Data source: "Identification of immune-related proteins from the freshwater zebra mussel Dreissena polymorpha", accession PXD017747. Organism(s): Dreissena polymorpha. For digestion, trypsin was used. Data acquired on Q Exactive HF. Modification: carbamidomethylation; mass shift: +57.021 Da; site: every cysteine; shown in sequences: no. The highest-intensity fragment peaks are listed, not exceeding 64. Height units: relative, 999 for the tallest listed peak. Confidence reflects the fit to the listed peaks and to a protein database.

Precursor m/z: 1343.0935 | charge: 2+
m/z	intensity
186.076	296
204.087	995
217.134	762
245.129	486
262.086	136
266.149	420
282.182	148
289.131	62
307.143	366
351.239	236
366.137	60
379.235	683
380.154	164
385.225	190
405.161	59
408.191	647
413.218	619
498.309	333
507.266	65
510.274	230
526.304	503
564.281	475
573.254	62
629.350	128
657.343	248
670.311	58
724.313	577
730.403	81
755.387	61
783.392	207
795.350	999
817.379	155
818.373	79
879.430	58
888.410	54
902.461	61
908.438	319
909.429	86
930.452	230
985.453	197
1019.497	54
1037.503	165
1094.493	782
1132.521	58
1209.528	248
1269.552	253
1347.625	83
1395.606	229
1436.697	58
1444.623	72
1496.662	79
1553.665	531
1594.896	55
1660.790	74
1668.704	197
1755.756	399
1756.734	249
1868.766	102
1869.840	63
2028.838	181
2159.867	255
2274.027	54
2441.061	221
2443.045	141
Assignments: 217.13 [a2], 245.13 [b2], 262.09 [int. TC], 266.15 [int. PPA], 282.18 [int. PAI], 289.13 [y2-H2O], 307.14 [y2], 379.24 [int. PPAI], 385.23 [a4], 405.16 [int. IMC], 408.19 [y3], 413.22 [b4], 498.31 [a5], 507.27 [y4], 510.27 [int. PPAIM], 526.30 [b5], 564.28 [y5], 573.25 [int. PAIMC], 629.35 [a6], 657.34 [b6], 724.31 [y6], 795.35 [y7], 817.38 [b7], 902.46 [a8], 908.44 [y8], 930.45 [b8], 1094.49 [y10], 1132.52 [b10], 1209.53 [y11], 1269.55 [y23 2+], 1395.61 [y12], 1496.66 [y13], 1553.67 [y14], 1668.70 [y15], 1755.76 [y16], 2028.84 [y18], 2159.87 [y19], 2441.06 [y22]
Best hit: FPPAIMCLSDGTWDGEIACGVTCK 0.99
Mods: only the fixed ones
Chemical formula: C115H177N29O37S4
Share of listed intensity explained: 77%
Bonds covered: 20 of 23
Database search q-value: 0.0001
Protein match: Sushi, von Willebrand factor type A, EGF and pentraxin domain-containing protein 1 (DPMN_082738, A0A9D3Y9T2)
Location: 3542-3565
Organism: Dreissena polymorpha
Precursor neutral mass: 2684.172 Da